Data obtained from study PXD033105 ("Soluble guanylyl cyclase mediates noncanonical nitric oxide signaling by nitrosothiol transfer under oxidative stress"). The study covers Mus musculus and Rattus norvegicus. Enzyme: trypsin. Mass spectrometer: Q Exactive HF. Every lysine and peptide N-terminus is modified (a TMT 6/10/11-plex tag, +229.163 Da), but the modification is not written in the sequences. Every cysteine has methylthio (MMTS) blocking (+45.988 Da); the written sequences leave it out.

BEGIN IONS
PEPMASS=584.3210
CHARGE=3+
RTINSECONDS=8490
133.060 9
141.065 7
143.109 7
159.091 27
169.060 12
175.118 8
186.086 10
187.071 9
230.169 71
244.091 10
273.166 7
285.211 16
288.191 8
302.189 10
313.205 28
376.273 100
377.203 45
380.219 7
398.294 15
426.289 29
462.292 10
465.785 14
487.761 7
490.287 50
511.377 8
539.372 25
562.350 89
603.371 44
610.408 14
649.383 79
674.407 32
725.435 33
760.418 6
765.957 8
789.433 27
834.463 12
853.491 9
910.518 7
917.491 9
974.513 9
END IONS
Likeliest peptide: M[+15.9949]LLADQGQSWK
Reliability: firm
Modified residues: oxidation on M1; Formula: C72[13C]8H129N17[15N]2O22S; Observed mass: 1749.941 Da; Stretches of unproven order: none
Fragment ions:
- 159.09: imm. W
- 186.09: int(QG)
- 187.07: int(AD)
- 230.17: intact tag
- 244.09: int(DQ)
- 273.17: y2-NH3++
- 376.27: y1
- 377.20: b1
- 380.22: y4-H2O++
- 426.29: b2-CH4SO
- 462.29: a2
- 490.29: b2
- 539.37: b3-CH4SO
- 562.35: y2
- 603.37: b3
- 610.41: b4-CH4SO
- 649.38: y3
- 674.41: b4
- 725.44: b5-CH4SO
- 760.42: y4-NH3
- 789.43: b5
- 834.46: y5
- 853.49: b6-CH4SO
- 910.52: b7-CH4SO
- 917.49: b6
- 974.51: b7